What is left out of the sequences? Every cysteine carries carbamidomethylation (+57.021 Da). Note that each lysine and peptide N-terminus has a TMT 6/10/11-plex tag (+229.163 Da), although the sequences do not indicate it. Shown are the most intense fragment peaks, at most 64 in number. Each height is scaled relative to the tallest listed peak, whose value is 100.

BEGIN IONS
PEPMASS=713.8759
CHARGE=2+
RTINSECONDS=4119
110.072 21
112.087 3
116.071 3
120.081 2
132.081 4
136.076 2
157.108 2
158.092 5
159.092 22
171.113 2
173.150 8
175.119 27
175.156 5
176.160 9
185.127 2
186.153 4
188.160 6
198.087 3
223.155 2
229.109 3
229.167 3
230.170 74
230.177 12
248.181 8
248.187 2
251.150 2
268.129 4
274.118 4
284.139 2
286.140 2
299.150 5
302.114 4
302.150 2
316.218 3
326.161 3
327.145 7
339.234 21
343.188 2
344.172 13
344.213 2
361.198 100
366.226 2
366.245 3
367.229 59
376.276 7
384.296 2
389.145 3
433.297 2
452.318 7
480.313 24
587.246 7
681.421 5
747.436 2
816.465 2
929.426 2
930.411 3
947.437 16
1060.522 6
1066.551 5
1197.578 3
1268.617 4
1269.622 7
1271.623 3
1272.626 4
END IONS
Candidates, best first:
1. HLPTSWDWR - 0.95
Modifications: only the fixed ones | Formula: C64[13C]4H96N17[15N]O16 | Theoretical neutral mass: 1425.7356 Da | Explained intensity: 74% | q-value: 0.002 | Source protein: Dipeptidyl peptidase 1 (CTSC, P53634) | Protein positions: 230-238 | Organism: Homo sapiens | Specificity: one end was not made by the enzyme
Fragment ions: 110.072 imm. H, 112.087 imm. R-17, 157.108 y(1)-18, 158.092 y(1)-17, 159.092 imm. W, 175.119 y(1), 230.170 intact tag, 268.129 int(PTS-18), 274.118 int(SW), 286.140 int(PTS), 302.114 int(WD), 339.234 a(1), 343.188 y(2)-18, 344.172 y(2)-17, 361.198 y(2), 367.229 b(1), 389.145 int(SWD), 452.318 a(2), 480.313 b(2), 587.246 int(PTSWD), 747.436 b(5)-18, 929.426 y(7)-18, 930.411 y(7)-17, 947.437 y(7), 1060.522 y(8), 1066.551 b(7)

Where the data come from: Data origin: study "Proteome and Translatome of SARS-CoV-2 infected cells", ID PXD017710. Organism of origin: Homo sapiens. The sample: run type: fraction series; material: cells; fraction: 8. Protease: trypsin. Fragmentation was carried out by HCD, with Q Exactive HF as the instrument.